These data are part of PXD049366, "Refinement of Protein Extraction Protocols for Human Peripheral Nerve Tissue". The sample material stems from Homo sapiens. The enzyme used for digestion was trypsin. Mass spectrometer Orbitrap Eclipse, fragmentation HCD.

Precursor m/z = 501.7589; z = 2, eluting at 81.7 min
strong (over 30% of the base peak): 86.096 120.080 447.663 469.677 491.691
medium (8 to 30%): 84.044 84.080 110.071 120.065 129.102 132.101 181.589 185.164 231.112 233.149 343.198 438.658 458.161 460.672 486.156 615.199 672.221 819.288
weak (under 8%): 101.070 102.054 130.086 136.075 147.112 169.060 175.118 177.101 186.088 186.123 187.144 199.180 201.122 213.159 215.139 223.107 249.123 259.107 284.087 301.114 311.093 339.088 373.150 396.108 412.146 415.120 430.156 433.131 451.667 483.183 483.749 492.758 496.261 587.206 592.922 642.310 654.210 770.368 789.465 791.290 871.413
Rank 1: EGDQIVGATI 0.70
Observed mass: 1001.503 Da
Labelled peaks:
84.044 E-H2O immonium
86.096 L/I immonium
101.070 Q immonium
102.054 a1
132.101 y1
169.060 b2-H2O
215.139 y2-H2O
233.149 y2
284.087 b3-H2O
343.198 y4-H2O
412.146 b4-H2O
430.156 b4
492.758 parent-H2O²⁺
642.310 b6
770.368 b8
871.413 b9